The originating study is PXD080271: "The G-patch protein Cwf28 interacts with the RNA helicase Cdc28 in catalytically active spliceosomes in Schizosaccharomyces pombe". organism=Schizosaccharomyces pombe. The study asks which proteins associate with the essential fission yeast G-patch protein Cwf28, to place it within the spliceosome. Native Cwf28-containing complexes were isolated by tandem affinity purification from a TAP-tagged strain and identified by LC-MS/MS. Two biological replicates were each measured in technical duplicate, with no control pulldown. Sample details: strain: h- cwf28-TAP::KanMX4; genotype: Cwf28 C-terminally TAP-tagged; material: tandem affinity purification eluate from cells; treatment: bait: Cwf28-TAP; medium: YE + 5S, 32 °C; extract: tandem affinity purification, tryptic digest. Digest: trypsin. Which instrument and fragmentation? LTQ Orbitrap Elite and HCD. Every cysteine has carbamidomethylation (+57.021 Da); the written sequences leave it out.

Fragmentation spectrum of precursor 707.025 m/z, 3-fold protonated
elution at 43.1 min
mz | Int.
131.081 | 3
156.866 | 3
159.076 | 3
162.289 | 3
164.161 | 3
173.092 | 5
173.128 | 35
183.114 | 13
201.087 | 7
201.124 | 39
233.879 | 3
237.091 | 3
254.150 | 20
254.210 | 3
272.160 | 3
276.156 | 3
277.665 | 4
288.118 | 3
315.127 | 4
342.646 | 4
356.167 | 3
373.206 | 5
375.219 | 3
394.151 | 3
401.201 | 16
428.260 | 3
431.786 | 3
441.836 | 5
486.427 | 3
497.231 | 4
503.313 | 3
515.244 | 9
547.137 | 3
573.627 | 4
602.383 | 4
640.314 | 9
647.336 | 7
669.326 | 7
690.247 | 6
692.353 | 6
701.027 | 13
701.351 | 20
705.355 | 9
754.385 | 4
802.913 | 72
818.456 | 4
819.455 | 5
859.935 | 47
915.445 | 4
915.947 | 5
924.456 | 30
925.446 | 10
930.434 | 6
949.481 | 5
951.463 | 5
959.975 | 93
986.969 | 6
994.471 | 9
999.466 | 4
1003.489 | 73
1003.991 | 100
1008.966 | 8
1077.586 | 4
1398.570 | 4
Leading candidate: LSAENPVDTDKMTDVKVEK (99%)
Mods: none
Calculated monoisotopic mass: 2118.0515 Da
Bond coverage: 14 of 18
Fragment assignments: y18^2+i 1003.991, y17^2 959.975, y18^2 1003.489, y14^2 802.913, y15^2 859.935, b2 201.124, a2 173.128, y16^2 924.456, b3-18 254.150, p-17^3 701.351, b4 401.201, b2-18 183.114, p-18^3 701.027, b5 515.244, y18-18^2 994.471, y17^3 640.314, internal AE 201.087, y18^3 669.326, y11^2 647.336, b18^2 986.969, y16-17^2 915.947, a4 373.206, y17-17^2 951.463, internal AE-28 173.092, internal AEN 315.127, y9 1077.586, b5-18 497.231, y16-18^2 915.445, y5 602.383, y13^2 754.385, y7 818.456, internal SAE 288.118, y3 375.219, y2 276.156, internal SA 159.076, b3 272.160, internal SA-28 131.081, y4 503.313